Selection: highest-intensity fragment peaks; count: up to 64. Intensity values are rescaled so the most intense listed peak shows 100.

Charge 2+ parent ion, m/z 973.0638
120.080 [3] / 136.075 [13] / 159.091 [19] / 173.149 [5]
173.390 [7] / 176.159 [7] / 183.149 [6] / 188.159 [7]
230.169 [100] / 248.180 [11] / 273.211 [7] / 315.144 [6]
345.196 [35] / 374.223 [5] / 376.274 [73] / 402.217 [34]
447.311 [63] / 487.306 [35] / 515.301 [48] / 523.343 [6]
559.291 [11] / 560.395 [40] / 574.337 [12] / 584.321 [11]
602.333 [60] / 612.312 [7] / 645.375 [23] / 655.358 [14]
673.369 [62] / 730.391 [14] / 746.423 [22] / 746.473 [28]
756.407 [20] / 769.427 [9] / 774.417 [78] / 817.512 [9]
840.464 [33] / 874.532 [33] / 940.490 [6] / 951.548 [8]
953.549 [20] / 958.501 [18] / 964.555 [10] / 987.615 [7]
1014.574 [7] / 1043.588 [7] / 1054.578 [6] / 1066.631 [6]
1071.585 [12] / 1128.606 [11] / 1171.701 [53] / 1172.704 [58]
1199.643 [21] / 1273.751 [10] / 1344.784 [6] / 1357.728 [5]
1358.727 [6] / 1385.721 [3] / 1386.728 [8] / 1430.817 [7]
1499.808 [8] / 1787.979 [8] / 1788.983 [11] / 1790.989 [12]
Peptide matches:
1. [TMT6plex]-DGLSATPSIGAWLAK[TMT6plex] | 99%
Elemental formula: C83[13C]8H147N19[15N]2O25; Calculated monoisotopic mass: 1944.1086 Da; Intensity explained: 80%; Organism: Drosophila melanogaster; Observed mass: 1944.113 Da; Order not fixed by the main ion series: P7-S8
Fragment annotation:
  159.091 immonium W
  230.169 tag ion
  315.144 GAW internal
  345.196 b_1
  374.223 a_2
  376.274 y_1
  402.217 b_2
  447.311 y_2
  487.306 a_3
  515.301 b_3
  560.395 y_3
  574.337 a_4
  584.321 b_4-H2O
  602.333 b_4
  612.312 PSIGAW internal
  645.375 a_5
  655.358 b_5-H2O
  673.369 b_5
  746.423 a_6
  746.473 y_4
  756.407 b_6-H2O
  774.417 b_6
  817.512 y_5
  874.532 y_6
  940.490 b_8-H2O
  958.501 b_8
  987.615 y_7
  1043.588 a_9
  1071.585 b_9
  1128.606 b_10
  1171.701 y_9
  1172.704 y_9+i
  1199.643 b_11
  1357.728 a_12
  1358.727 a_12+i
  1385.721 b_12
  1430.817 y_12

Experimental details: The sample originates from Drosophila melanogaster. Sample conditions: run type: fraction series; strain: w1118; material: thorax (skeletal muscle), male; mixed conditions: age 1 week and 8 weeks; fraction: 4. The proteins underwent trypsin digestion. Acquisition details: instrument Orbitrap Fusion, fragmentation HCD.